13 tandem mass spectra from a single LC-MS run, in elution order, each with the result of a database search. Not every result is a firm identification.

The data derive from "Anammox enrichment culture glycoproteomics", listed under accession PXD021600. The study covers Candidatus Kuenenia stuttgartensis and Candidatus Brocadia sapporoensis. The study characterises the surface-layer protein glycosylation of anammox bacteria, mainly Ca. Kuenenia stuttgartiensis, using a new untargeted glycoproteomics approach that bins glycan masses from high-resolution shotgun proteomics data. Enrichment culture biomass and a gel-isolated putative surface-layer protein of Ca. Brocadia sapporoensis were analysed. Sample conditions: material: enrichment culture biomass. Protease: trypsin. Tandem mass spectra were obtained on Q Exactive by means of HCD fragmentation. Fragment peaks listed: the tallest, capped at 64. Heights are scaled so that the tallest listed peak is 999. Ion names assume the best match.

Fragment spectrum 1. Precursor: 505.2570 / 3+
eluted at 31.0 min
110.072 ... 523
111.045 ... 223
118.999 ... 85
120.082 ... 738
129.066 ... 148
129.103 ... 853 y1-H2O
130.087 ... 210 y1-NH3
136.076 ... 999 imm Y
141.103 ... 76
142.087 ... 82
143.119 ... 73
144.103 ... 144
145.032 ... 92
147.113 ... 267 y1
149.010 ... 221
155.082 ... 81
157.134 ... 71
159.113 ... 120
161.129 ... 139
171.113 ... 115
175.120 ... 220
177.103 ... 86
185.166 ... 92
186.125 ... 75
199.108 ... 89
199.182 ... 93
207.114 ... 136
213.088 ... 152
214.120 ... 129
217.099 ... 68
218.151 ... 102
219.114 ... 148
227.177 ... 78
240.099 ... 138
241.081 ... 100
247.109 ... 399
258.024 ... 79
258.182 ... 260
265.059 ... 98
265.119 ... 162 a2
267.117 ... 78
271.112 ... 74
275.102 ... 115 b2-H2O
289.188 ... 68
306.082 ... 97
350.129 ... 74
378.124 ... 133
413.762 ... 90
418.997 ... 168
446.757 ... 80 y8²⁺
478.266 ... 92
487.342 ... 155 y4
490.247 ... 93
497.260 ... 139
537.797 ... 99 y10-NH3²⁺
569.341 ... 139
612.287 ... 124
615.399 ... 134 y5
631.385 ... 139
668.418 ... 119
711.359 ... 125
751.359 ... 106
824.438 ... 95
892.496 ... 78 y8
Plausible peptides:
1. EYEQAGGYQALRK at M+1 (leaning, 75%)

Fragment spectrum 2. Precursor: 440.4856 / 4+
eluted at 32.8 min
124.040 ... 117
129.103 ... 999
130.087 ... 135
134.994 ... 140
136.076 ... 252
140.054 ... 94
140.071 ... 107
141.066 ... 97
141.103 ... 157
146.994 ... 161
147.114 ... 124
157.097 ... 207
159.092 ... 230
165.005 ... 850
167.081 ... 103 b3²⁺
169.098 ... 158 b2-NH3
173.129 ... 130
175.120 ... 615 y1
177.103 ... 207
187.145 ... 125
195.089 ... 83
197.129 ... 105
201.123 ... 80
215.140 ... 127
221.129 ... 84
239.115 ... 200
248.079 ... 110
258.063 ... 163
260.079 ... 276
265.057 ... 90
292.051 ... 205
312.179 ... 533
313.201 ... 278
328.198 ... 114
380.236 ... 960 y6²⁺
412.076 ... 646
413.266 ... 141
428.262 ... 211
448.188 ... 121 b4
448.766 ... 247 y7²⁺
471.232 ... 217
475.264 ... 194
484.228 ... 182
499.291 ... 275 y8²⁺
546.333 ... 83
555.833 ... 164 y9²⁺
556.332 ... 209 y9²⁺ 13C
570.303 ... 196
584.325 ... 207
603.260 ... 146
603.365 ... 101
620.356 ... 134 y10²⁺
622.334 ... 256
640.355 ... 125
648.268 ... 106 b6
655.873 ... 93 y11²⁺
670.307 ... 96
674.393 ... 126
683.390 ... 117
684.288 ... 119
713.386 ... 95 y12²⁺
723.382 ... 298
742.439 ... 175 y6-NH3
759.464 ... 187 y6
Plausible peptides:
1. KGM(ox)DAELTHPAIFRR at M+1 (confident, 99%)

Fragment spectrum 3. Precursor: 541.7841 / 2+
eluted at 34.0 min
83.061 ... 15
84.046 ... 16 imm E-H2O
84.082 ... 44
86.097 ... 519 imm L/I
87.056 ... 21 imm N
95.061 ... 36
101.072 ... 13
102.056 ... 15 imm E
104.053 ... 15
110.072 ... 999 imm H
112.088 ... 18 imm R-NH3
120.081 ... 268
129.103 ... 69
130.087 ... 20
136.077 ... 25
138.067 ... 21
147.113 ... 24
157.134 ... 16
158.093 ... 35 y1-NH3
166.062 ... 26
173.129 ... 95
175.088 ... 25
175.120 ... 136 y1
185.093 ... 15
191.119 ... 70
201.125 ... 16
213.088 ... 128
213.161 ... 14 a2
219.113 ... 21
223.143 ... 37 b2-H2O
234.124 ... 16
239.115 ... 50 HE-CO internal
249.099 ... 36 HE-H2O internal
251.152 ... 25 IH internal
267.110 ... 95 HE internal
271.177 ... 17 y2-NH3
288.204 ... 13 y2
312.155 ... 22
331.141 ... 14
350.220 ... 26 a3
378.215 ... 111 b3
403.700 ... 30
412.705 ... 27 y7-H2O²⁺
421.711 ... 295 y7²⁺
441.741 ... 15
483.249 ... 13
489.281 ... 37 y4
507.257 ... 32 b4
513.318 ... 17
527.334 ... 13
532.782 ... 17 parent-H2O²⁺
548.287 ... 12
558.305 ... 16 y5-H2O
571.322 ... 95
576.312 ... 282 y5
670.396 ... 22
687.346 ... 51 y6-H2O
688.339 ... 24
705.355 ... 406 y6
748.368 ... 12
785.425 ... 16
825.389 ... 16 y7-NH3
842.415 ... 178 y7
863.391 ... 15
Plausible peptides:
1. (fo)-VIHESSNLR (fairly confident, 85%)

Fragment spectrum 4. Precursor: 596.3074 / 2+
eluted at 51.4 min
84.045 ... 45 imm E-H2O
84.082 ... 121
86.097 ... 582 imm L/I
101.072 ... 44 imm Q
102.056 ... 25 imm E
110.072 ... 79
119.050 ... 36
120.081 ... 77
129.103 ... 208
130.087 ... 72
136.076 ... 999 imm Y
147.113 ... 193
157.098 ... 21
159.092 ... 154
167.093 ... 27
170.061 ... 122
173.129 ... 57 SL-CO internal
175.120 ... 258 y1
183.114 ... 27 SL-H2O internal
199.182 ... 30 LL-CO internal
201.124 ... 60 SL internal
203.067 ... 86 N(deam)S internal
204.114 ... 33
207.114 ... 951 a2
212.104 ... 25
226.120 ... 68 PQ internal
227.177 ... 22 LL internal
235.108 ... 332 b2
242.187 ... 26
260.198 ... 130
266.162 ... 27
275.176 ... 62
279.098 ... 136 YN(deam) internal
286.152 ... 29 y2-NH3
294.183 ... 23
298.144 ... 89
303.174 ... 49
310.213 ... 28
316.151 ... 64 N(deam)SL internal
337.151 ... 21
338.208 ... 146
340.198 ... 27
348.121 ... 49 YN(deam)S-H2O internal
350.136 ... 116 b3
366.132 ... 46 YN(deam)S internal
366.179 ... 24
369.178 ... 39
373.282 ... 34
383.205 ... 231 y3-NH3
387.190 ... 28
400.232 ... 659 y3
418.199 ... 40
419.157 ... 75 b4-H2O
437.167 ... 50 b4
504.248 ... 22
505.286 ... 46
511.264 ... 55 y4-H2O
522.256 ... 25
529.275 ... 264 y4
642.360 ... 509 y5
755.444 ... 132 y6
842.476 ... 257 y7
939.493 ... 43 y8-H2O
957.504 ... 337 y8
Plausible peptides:
1. AYN(deam)SLLEPQR (confident, 99%)

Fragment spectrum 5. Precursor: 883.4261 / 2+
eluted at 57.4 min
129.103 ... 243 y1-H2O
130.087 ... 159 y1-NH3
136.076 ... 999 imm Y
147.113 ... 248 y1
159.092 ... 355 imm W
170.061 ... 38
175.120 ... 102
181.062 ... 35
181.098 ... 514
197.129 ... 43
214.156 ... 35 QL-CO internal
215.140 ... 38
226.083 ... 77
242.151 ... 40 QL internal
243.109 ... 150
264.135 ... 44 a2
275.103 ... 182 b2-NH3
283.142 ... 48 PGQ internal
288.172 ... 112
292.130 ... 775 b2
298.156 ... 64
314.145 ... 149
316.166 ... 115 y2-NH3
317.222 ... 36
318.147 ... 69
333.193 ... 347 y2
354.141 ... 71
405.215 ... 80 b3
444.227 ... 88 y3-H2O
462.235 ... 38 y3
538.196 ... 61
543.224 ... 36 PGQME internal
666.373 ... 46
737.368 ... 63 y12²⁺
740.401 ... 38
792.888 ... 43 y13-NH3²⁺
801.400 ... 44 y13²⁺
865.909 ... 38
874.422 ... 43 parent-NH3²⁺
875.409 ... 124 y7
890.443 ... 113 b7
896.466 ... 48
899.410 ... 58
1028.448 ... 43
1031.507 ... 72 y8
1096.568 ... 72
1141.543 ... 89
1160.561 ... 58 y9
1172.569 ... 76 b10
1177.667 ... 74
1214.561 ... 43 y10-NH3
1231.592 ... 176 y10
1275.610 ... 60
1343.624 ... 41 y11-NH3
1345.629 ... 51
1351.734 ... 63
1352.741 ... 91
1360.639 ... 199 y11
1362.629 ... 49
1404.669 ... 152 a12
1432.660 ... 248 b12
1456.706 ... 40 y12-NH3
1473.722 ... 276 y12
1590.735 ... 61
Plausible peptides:
1. YQLEAERPGQMEWK at M+1 (confident, 99%)

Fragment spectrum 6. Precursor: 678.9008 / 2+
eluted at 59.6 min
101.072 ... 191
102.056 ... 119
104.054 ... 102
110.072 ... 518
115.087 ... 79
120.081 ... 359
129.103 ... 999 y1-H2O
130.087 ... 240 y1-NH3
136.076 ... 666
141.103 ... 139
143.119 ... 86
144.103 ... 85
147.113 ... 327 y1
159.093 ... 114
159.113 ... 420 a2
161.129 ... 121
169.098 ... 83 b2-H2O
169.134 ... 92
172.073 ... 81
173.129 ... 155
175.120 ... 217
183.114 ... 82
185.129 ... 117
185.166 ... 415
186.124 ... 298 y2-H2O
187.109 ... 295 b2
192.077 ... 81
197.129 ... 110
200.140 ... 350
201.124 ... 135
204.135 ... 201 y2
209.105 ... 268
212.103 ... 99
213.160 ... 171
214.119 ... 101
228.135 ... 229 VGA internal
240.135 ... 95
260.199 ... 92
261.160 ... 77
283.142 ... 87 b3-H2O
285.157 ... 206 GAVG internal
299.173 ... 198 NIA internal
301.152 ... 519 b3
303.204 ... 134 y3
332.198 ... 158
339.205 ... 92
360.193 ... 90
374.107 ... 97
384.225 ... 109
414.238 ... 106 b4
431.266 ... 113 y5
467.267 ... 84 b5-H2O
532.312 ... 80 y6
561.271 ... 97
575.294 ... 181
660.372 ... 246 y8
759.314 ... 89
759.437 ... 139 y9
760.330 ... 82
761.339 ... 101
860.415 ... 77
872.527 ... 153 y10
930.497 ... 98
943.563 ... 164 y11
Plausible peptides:
1. SVNIAIVGATGAVGK (confident, 99%)

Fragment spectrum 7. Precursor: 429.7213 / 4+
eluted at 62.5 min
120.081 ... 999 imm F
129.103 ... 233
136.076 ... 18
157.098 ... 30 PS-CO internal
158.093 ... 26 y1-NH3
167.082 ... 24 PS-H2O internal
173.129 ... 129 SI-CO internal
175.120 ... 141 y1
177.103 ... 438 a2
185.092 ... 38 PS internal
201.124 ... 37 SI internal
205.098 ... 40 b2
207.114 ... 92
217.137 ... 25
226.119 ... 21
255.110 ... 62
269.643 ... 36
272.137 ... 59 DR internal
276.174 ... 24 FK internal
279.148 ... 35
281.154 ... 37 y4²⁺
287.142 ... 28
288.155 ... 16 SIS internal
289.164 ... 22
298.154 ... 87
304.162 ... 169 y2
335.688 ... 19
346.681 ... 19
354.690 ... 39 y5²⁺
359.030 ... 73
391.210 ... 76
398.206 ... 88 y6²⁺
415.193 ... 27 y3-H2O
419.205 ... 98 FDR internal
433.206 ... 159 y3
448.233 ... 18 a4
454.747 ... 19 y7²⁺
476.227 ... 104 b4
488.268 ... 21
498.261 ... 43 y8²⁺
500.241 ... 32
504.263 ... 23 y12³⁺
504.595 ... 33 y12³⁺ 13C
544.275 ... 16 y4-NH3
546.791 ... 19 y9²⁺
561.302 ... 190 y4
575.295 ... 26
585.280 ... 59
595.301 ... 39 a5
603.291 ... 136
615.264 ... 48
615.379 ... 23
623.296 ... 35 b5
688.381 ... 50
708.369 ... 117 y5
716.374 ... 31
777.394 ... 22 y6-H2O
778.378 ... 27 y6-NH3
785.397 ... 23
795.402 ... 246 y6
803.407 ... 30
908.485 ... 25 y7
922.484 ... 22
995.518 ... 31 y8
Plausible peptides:
1. GFDRFPSISFKEER at M+1 (confident, 99%)

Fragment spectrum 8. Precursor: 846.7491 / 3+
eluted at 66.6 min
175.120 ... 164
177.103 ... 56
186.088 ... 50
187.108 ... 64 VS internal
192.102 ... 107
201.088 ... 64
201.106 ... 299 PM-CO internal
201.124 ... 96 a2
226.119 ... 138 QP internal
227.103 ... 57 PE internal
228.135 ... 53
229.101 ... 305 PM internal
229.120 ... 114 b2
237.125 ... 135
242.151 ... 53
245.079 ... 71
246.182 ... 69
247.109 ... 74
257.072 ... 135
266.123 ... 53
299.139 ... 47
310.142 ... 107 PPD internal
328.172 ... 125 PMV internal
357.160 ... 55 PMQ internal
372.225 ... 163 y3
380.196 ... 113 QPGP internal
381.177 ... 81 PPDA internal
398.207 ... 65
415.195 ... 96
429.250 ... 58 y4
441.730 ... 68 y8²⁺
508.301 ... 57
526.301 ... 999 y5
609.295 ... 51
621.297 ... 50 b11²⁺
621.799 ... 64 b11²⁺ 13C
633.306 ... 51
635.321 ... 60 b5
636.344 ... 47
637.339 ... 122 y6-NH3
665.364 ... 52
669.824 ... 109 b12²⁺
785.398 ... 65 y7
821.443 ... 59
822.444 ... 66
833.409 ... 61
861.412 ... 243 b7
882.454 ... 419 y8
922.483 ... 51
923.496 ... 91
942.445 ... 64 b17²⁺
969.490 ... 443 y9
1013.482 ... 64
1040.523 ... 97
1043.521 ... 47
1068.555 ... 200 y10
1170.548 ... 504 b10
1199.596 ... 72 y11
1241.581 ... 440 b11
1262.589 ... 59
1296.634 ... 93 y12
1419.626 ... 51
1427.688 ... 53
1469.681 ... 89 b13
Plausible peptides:
1. IDYSRPEPPDAPMVSPMQPGPQK at M+1 (confident, 99%)

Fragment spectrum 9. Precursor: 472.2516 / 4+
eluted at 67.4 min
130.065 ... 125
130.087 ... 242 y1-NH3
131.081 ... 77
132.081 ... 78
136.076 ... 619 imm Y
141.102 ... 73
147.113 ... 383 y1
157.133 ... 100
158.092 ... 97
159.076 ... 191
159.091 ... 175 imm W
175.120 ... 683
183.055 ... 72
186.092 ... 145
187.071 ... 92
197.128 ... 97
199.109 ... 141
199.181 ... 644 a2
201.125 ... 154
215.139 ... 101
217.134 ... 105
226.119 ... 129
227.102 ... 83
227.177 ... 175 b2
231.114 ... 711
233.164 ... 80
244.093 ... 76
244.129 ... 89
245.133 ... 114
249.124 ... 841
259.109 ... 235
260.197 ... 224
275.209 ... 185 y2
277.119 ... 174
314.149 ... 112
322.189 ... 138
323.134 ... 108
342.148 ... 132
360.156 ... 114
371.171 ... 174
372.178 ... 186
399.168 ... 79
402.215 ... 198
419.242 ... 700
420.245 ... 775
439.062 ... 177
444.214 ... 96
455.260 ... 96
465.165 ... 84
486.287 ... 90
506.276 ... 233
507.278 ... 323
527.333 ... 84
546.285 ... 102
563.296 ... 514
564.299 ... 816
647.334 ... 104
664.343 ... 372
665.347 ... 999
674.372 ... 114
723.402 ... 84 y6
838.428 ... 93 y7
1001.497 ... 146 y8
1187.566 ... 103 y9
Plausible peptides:
1. ILIDN(deam)KWYDADYVKK at M+1 (leaning, 75%)

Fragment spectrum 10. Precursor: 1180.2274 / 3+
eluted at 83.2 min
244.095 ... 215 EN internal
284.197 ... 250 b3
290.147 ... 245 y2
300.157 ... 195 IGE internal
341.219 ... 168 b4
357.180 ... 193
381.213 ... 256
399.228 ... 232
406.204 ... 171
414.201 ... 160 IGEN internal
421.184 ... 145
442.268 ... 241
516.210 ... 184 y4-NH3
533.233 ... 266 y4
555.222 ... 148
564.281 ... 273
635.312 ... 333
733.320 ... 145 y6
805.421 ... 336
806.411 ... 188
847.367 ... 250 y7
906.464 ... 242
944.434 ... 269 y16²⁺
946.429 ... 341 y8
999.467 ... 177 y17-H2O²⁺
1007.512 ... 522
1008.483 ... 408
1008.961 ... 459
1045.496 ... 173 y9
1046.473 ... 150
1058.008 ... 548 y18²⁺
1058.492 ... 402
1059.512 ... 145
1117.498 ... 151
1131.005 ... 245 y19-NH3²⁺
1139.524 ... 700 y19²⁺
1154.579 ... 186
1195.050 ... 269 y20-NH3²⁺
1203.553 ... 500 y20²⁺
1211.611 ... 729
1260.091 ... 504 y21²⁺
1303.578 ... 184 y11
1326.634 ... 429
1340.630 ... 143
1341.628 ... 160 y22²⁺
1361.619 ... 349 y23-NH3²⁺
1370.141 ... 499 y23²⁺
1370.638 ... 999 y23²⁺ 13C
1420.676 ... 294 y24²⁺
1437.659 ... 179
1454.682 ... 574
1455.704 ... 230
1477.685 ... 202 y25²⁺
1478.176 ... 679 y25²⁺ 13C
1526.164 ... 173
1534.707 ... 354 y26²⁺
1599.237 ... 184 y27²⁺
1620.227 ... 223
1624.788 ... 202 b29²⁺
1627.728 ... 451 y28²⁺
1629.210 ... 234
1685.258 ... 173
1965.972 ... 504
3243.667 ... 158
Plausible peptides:
1. GIIGENNTGYLQYVQANRENEEVVNAENEDR at M+1 (confident, 99%)

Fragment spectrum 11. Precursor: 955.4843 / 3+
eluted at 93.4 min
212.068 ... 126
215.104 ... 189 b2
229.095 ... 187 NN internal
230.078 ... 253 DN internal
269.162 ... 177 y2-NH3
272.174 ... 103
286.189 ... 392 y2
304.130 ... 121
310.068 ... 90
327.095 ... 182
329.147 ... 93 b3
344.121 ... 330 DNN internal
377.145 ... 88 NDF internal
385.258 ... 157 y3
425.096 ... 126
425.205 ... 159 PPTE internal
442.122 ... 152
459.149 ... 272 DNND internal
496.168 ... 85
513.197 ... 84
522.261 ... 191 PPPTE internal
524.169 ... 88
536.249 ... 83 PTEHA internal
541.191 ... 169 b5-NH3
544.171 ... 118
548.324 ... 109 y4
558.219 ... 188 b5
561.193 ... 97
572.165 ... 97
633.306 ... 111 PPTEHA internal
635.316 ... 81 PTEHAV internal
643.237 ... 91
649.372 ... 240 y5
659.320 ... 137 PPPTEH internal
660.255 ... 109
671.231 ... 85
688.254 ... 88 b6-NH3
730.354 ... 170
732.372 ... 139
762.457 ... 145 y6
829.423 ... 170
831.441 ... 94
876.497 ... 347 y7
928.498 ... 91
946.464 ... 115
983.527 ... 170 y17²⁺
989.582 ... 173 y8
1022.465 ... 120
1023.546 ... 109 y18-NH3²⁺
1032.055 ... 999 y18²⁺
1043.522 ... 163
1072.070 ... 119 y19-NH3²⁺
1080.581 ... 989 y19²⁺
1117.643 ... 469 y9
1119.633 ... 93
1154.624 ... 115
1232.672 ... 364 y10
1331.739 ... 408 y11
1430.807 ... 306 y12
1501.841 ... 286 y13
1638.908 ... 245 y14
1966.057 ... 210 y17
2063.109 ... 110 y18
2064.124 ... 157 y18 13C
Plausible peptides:
1. VDNNDFPPPTEHAVVDQLNLTYVPR(me) (fairly confident, 90%)

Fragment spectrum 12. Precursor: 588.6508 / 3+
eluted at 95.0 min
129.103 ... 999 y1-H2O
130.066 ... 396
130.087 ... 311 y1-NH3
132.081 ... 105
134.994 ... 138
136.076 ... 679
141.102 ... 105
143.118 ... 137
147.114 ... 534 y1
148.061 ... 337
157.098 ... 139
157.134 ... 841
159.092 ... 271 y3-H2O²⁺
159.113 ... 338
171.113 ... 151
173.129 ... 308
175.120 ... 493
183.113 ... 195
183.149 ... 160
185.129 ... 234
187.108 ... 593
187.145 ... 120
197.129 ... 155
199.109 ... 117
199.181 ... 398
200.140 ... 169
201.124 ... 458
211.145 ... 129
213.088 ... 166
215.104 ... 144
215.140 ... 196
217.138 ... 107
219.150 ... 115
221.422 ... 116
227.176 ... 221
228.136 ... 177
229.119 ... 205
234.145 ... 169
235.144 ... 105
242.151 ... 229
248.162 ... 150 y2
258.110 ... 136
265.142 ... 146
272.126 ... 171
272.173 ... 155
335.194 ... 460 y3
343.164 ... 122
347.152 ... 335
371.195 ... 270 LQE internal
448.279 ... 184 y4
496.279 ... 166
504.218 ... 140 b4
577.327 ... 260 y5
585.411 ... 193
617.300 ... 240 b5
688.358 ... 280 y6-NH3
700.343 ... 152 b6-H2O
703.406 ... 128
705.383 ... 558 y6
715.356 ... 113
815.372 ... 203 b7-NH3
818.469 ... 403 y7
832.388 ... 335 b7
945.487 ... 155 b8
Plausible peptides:
1. KMDELTNILQEISTK at M+1 (confident, 99%)

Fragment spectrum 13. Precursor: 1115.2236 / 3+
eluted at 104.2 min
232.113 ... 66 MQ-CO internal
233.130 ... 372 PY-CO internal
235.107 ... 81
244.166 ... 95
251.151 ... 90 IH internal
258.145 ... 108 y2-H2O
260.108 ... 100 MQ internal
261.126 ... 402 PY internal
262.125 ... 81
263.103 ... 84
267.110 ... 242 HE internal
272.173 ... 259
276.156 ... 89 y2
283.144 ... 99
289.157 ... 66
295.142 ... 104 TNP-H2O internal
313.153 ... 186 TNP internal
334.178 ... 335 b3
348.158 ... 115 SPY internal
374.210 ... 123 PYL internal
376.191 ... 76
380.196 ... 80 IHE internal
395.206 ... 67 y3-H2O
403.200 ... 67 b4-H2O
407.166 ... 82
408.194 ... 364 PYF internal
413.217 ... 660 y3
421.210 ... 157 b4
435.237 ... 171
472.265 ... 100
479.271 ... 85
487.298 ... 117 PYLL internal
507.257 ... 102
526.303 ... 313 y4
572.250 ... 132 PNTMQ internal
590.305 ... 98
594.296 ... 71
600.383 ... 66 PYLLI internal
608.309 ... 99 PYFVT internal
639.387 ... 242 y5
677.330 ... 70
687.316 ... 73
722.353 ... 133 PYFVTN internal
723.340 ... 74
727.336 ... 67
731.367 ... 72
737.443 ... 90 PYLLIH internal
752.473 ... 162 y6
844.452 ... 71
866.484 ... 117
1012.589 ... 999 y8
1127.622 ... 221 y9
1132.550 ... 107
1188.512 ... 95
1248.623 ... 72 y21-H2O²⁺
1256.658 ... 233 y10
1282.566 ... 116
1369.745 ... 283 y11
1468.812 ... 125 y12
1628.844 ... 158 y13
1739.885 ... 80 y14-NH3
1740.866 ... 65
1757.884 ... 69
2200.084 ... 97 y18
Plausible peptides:
1. GYLSPYFVTNPNTMQC(cam)VLEDPYLLIHEK at M+2 (fairly confident, 95%)